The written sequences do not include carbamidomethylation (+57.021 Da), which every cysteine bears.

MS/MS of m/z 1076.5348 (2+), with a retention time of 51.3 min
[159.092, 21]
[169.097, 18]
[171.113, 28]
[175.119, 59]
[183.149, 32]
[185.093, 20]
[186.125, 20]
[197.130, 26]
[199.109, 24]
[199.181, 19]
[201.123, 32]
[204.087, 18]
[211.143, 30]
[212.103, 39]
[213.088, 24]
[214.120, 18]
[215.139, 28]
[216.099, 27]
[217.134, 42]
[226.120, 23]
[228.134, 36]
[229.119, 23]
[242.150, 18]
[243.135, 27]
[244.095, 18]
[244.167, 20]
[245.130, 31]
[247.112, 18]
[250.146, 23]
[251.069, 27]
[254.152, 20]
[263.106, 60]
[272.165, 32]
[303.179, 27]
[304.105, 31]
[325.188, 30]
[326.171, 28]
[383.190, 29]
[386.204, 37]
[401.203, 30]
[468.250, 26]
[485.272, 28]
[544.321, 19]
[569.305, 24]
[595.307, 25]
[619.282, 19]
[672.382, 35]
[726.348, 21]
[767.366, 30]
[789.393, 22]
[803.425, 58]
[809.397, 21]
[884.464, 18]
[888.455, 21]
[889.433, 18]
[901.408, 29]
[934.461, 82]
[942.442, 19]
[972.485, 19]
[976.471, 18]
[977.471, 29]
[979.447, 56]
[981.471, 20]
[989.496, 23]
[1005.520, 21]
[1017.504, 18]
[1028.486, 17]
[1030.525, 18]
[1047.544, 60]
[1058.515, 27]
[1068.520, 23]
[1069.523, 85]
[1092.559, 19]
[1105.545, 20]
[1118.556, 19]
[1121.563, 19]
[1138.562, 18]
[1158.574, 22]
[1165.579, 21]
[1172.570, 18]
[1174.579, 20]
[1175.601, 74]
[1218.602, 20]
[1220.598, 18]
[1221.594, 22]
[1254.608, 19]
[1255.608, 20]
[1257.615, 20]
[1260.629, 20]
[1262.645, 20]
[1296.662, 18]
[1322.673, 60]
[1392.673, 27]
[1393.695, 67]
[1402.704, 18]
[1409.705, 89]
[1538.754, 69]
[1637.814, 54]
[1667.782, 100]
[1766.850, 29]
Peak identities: y1 = 175.119, y2 = 303.179, y4 = 544.321, y5 = 672.382, y6 = 803.425, y7 = 934.461, y8 = 1047.544, y9 = 1175.601, y10 = 1322.673, y11 = 1409.705, y12 = 1538.754, y13 = 1667.782, y14 = 1766.850, b3 = 272.165, b4 = 386.204, b5 = 485.272, b9 = 977.471, b11 = 1218.602, y8-NH3 = 1030.525, y9-NH3 = 1158.574, y11-NH3 = 1392.673, y17-NH3^2 = 1017.504, b3-H2O = 254.152, b5-NH3 = 468.250, a3 = 244.167
Candidate: TGLNVEESFQLMMQQIQR
Estimated probability: 0.99
Modifications: none; Molecular formula: C91H150N26O30S2; Precursor neutral mass: 2151.055 Da; Stretches of unproven order: T1-L3, Q15-I16

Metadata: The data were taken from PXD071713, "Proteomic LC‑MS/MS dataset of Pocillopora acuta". Taxonomy: Pocillopora acuta. The study asks which coral proteins change at the onset of metamorphosis, from swimming planula to the metamorphosis-committed settler (stage 4). Pools of larvae from distinct brooding Pocillopora acuta parent colonies were sampled at both stages to consider maternal carry-over effects. Conditions of this sample: material: whole larvae (pool of 10); time: stage 4 settler. Proteins were subjected to digestion with trypsin. Tandem mass spectra were obtained on Q Exactive HF by means of HCD fragmentation.